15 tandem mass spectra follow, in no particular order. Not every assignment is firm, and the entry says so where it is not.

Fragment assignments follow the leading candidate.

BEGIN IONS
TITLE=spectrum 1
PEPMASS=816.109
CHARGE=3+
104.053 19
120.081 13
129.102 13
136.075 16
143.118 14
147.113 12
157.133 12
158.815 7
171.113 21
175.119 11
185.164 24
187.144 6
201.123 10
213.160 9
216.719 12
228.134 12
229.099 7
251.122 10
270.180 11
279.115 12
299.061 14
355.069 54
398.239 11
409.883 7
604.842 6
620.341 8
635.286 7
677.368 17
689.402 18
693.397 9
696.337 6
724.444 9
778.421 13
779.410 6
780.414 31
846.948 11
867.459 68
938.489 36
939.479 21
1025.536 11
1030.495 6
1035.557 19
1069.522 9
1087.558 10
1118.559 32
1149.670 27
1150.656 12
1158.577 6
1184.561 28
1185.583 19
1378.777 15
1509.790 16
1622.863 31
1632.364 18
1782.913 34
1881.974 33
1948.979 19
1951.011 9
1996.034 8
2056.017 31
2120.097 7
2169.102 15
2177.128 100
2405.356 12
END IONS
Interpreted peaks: 2177.128 [y22]; 867.459 [y8]; 938.489 [y9]; 780.414 [y7]; 1184.561 [y11]; 1149.670 [b13]; 185.164 [int(LV-CO)]; 171.113 [b2]; 104.053 [imm. M]; 689.402 [b15(2+)]; 2169.102 [b23-H2O]; 143.118 [a2]; 120.081 [imm. F]; 129.102 [y1-H2O]; 228.134 [int(VGA)]; 147.113 [y1]; 270.180 [b3]; 398.239 [b5]; 724.444 [b8]; 693.397 [y6]; 1069.522 [y10]; 213.160 [int(LV)]; 2120.097 [y21]
Top candidate: GLVGAVARPTGGIIDMASSTFQGIK (prob. 99%)
PTMs: none
Chemical formula: C107H180N30O33S
Intensity explained: 46%
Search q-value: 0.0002

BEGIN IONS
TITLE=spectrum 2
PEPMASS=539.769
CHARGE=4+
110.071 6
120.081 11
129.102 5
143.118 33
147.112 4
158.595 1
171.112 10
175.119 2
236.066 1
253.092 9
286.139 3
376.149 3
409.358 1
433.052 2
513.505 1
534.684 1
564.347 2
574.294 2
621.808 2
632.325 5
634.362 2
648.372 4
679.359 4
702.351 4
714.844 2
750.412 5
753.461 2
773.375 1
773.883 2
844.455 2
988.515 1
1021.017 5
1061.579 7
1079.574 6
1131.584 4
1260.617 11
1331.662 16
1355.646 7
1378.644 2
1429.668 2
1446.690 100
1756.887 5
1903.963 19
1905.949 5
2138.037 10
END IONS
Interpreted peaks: 1903.963 [y16]; 120.081 [imm. F]; 253.092 [b2]; 110.071 [imm. H]; 1021.017 [y17(2+)]; 1756.887 [y15]; 750.412 [y6]; 175.119 [y1]; 564.347 [y4]; 988.515 [y8]
Top candidate: DHFALDRPSETHADYLLR (prob. 90%)
PTMs: none
Chemical formula: C95H142N28O30
Intensity explained: 20%
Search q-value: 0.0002

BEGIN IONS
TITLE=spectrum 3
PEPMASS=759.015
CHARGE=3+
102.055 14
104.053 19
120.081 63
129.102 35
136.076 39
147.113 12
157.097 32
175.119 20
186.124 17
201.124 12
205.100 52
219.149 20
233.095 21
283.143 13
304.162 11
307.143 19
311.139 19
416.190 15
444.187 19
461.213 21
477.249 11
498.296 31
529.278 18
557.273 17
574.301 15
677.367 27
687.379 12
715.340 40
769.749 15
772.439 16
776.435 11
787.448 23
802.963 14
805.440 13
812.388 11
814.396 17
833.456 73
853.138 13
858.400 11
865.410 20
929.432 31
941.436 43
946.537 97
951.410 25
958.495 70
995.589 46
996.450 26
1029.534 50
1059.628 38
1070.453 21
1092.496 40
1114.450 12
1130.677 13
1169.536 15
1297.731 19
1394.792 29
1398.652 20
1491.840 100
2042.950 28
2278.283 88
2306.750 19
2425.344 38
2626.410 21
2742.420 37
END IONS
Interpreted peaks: 120.081 [imm. F]; 205.100 [a2]; 1092.496 [y9]; 715.340 [y6]; 136.076 [imm. Y]; 129.102 [y1-H2O]; 929.432 [y8]; 2042.950 [y17]; 1070.453 [b9]; 233.095 [b2]; 104.053 [imm. M]; 186.124 [y2-H2O]; 814.396 [y7]; 147.113 [y1]
Top candidate: TMDFGKFDQIYDVGYQYGK (prob. 90%)
PTMs: none
Chemical formula: C105H147N23O32S
Intensity explained: 24%
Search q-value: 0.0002

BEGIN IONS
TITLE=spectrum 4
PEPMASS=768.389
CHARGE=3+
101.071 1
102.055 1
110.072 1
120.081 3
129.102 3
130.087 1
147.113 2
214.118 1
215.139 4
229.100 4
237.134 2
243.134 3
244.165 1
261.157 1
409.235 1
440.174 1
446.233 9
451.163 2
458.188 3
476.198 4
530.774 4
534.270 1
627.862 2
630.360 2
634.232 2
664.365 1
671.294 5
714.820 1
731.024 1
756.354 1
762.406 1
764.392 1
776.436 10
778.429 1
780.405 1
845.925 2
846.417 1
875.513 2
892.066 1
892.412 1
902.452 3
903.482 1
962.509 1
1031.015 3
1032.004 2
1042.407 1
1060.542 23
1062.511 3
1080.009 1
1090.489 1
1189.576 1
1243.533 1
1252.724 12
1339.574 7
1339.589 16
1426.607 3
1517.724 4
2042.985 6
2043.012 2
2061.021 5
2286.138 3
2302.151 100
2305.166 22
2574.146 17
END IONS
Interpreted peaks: 2061.021 [y17]; 215.139 [a2]; 243.134 [b2]; 129.102 [y1-H2O]; 1031.015 [y17(2+)]; 902.452 [y15(2+)]; 845.925 [y14(2+)]; 2043.012 [b17]; 147.113 [y1]; 1189.576 [y10]; 130.087 [y1-NH3]; 261.157 [y2]; 101.071 [imm. Q]; 780.405 [y13(2+)]; 102.055 [imm. E]
Top candidate: LEEQLMKLEVQATDREENK (prob. 90%)
PTMs: none
Chemical formula: C96H163N27O36S
Intensity explained: 10%
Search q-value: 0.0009

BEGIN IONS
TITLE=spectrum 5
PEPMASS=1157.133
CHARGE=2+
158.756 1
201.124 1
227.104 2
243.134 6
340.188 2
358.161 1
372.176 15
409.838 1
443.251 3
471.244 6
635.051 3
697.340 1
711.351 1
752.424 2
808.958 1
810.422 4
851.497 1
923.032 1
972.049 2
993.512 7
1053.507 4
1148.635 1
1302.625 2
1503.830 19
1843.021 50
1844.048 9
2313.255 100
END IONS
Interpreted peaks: 2313.255 [prec]; 1843.021 [y16]; 1503.830 [y13]; 372.176 [b3]; 471.244 [b4]; 243.134 [b2]; 810.422 [b7]; 443.251 [a4]; 752.424 [y13(2+)]; 227.104 [int(PE)]; 340.188 [int(PEL)]; 697.340 [b6]; 851.497 [y7]; 358.161 [int(EEV)]; 808.958 [y14(2+)]
Top candidate: IEEVPELPLVVEDKVEGYKK (prob. 90%)
PTMs: none
Chemical formula: C106H173N23O34
Intensity explained: 86%
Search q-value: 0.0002

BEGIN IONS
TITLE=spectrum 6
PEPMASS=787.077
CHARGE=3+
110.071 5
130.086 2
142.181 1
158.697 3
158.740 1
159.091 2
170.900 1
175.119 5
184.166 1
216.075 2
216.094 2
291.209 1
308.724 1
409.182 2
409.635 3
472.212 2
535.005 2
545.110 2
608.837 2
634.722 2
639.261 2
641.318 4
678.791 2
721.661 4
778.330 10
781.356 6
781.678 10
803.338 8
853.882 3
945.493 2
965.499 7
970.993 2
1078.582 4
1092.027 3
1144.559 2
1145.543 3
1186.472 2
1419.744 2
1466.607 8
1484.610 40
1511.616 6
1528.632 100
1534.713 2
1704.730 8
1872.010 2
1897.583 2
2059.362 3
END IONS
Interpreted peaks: 965.499 [y8]; 175.119 [y1]; 110.071 [imm. H]; 1078.582 [y9]; 641.318 [b12(2+)]; 1144.559 [b11]; 945.493 [b9]
Top candidate: FRDPSSVGVAQHLTNTVFIDR (prob. 90%)
PTMs: none
Chemical formula: C104H163N31O32
Intensity explained: 10%
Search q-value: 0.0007

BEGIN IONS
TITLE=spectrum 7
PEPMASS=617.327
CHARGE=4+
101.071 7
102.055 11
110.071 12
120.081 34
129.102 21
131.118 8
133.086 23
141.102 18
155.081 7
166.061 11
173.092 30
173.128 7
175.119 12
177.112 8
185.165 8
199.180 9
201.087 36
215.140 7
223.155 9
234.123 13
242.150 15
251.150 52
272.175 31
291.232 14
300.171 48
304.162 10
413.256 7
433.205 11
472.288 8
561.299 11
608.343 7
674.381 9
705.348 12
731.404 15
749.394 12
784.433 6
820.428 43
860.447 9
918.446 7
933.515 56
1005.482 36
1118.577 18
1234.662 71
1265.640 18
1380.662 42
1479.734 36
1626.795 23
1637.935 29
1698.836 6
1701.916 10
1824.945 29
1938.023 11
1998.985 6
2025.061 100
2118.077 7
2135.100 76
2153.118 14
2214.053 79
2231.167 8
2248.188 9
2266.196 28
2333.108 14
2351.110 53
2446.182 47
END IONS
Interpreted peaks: 2025.061 [y17]; 2135.100 [y18-H2O]; 201.087 [b2]; 173.092 [a2]; 1824.945 [y15]; 2266.196 [y19]; 731.404 [y6]; 2153.118 [y18]; 110.071 [imm. H]; 175.119 [y1]; 1938.023 [y16]; 102.055 [imm. E]; 2248.188 [y19-H2O]; 860.447 [y7]; 101.071 [imm. Q]
Top candidate: AELQSLEQSHLKELEDTLQVR (prob. 90%)
PTMs: none
Chemical formula: C105H176N30O38
Intensity explained: 28%
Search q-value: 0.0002

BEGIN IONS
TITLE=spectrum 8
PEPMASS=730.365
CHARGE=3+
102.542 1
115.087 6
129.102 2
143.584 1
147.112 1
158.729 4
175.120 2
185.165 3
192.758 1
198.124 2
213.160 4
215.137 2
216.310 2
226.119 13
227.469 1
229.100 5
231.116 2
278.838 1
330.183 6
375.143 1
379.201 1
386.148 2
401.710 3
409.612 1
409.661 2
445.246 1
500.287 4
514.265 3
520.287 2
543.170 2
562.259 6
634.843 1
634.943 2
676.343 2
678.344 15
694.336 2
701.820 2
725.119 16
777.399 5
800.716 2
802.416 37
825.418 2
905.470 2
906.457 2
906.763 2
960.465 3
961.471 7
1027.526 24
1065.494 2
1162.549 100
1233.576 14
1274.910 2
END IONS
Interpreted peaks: 1162.549 [y10]; 802.416 [b8]; 1027.526 [b10]; 678.344 [y6]; 226.119 [int(PQ)]; 777.399 [y7]; 514.265 [b10(2+)]; 401.710 [b8(2+)]; 520.287 [b5]; 386.148 [int(QPC[Carbamidomethyl])]; 694.336 [y12(2+)]; 1065.494 [y9]; 198.124 [int(PQ-CO)]; 175.120 [y1]; 905.470 [y8]; 215.137 [b2]
Top candidate: TLHPAPNAPQPC[Carbamidomethyl]QVSSLSER (prob. 90%)
PTMs: carbamidomethylation on C12
Chemical formula: C92H149N29O31S
Intensity explained: 65%
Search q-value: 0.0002

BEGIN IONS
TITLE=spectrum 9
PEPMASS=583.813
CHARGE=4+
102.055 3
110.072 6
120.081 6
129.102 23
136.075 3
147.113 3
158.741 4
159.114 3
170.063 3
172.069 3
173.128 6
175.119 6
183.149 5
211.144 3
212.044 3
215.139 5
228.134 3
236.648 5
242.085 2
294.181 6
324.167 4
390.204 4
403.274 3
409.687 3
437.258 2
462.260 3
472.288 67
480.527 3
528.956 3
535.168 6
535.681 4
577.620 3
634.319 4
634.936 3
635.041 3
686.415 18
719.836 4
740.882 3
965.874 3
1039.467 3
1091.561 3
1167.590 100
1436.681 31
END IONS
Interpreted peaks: 472.288 [y4]; 1436.681 [b13]; 686.415 [y6]; 110.072 [imm. H]; 175.119 [y1]; 236.648 [y4(2+)]; 324.167 [b3]; 228.134 [y4-NH3(2+)]; 159.114 [a2]; 102.055 [imm. E]
Top candidate: SVHISTPEKEPC[Carbamidomethyl]APLTIPSIR (prob. 90%)
PTMs: carbamidomethylation on C12
Chemical formula: C102H170N28O32S
Intensity explained: 38%
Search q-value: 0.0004

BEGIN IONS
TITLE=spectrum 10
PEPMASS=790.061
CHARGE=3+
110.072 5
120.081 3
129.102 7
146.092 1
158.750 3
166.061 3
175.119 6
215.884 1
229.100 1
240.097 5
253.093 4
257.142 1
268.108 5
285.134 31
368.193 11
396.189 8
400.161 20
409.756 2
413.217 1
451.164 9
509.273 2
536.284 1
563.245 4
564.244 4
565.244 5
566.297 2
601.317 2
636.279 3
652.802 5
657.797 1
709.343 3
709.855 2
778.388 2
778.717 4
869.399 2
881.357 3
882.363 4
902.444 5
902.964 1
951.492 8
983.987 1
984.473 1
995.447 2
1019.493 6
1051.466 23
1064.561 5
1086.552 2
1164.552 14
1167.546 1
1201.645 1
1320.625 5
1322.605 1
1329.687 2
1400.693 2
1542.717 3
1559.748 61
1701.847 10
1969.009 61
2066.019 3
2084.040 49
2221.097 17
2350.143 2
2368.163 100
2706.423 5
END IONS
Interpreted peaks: 2368.163 [prec]; 1969.009 [y18]; 2084.040 [y19]; 285.134 [b2]; 400.161 [b3]; 2221.097 [y20]; 951.492 [y8]; 175.119 [y1]; 1064.561 [y9]; 110.072 [imm. H]; 652.802 [b12(2+)]; 709.343 [b13(2+)]; 2066.019 [y19-H2O]; 120.081 [imm. F]; 1329.687 [y11]; 601.317 [y10(2+)]; 1201.645 [y10]; 1167.546 [b11]; 536.284 [y4]; 257.142 [a2]
Top candidate: FHDPDSAVVAQHLTNTVFVDR (prob. 90%)
PTMs: none
Chemical formula: C105H158N30O33
Intensity explained: 57%
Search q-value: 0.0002

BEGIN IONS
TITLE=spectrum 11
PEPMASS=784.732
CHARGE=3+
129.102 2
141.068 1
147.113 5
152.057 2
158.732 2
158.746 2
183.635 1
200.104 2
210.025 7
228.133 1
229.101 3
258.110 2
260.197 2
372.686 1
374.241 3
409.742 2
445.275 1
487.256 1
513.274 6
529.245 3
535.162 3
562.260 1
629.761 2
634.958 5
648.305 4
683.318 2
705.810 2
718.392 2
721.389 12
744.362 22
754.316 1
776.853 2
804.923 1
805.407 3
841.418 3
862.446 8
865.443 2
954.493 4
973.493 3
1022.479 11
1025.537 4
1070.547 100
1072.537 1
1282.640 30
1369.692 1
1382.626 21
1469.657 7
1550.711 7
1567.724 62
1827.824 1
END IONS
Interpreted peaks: 1070.547 [y12]; 1282.640 [b12]; 744.362 [b7]; 513.274 [b10(2+)]; 147.113 [y1]; 1025.537 [b10]; 954.493 [b9]; 841.418 [b8]; 973.493 [y11]; 805.407 [y9]; 200.104 [int(AQ)]; 258.110 [int(EQ)]; 129.102 [y1-H2O]; 372.686 [b7(2+)]; 487.256 [b5]; 804.923 [y17(2+)]
Top candidate: RATASEQPLAQEPPASGGSPATTK (prob. 90%)
PTMs: none
Chemical formula: C98H162N30O37
Intensity explained: 51%
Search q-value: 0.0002

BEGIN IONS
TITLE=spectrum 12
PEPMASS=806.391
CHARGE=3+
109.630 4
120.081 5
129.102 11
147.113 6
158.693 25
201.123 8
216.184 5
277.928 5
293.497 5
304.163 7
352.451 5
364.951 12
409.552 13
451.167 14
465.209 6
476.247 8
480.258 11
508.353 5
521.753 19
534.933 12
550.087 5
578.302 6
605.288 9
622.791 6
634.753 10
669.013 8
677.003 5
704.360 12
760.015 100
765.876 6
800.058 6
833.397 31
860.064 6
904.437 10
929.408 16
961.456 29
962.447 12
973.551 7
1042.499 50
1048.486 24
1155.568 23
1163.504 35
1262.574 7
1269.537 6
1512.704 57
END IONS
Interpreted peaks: 1042.499 [b9]; 1163.504 [y11]; 833.397 [y7]; 961.456 [y9]; 1048.486 [y10]; 1155.568 [b10]; 521.753 [b9(2+)]; 929.408 [b8]; 704.360 [y6]; 962.447 [b18-H2O(2+)]; 904.437 [y8]; 605.288 [y5]; 476.247 [y4]; 1262.574 [y12]; 304.163 [y2]; 465.209 [b8(2+)]; 622.791 [y12-H2O(2+)]; 578.302 [b10(2+)]
Top candidate: ARSPEC[Carbamidomethyl]LDLLVDSGAEVEATER (prob. 99%)
PTMs: carbamidomethylation on C6
Chemical formula: C99H165N29O39S
Intensity explained: 46%
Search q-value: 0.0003

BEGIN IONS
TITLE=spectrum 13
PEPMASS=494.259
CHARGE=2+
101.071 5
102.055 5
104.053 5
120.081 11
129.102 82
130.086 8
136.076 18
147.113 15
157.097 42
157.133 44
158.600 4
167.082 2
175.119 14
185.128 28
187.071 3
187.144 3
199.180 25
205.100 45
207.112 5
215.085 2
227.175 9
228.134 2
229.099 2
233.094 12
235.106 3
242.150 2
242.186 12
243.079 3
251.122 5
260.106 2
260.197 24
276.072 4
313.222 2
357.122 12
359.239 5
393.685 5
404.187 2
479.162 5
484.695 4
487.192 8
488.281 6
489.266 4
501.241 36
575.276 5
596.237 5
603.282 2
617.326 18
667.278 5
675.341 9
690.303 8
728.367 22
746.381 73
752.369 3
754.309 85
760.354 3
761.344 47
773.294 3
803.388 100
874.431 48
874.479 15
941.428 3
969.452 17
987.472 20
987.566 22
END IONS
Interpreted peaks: 803.388 [y7]; 874.431 [y8]; 157.133 [a2]; 185.128 [b2]; 728.367 [y6-H2O]; 617.326 [y5]; 175.119 [y1]; 488.281 [y4]; 359.239 [y3]; 393.685 [y7-NH3(2+)]; 102.055 [imm. E]; 242.150 [b3]
Top candidate: LAGEEEALR (prob. 99%)
PTMs: none
Chemical formula: C41H70N12O16
Intensity explained: 28%
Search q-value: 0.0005

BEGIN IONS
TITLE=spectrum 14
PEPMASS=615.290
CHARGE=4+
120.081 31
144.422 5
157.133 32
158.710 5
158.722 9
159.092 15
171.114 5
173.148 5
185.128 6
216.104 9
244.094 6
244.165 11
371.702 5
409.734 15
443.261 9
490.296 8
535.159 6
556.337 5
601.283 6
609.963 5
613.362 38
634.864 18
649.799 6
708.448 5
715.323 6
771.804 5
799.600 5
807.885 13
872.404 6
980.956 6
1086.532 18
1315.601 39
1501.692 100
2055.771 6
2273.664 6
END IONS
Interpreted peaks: 1501.692 [y12]; 1315.601 [y11]; 157.133 [a2]; 120.081 [imm. F]; 1086.532 [y9]; 159.092 [imm. W]; 807.885 [y13(2+)]; 715.323 [b7]; 649.799 [y11-NH3(2+)]; 185.128 [b2]; 601.283 [y10(2+)]; 872.404 [y14(2+)]
Top candidate: ALDQASEEIWNDFREAAEAHR (prob. 90%)
PTMs: none
Chemical formula: C105H156N32O37
Intensity explained: 58%
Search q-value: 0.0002

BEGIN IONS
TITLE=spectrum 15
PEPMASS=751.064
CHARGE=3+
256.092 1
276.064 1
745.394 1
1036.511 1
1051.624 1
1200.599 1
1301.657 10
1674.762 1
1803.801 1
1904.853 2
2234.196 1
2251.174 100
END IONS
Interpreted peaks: 2251.174 [prec]; 1200.599 [y11]; 745.394 [prec-NH3(3+)]
Top candidate: RAQTPPISSLPTSPSDEVGRR (prob. 60%)

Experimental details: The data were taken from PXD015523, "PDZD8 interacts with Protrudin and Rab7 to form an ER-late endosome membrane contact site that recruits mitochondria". This sample is of Homo sapiens origin. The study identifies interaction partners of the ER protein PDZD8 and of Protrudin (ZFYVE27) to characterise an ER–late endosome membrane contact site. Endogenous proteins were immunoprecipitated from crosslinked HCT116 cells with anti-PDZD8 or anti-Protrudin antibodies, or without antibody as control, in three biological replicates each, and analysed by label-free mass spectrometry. Cleavage enzyme: trypsin. Spectrometer: Q Exactive Plus. Charge deconvolution was applied to those fragments whose charge was readable.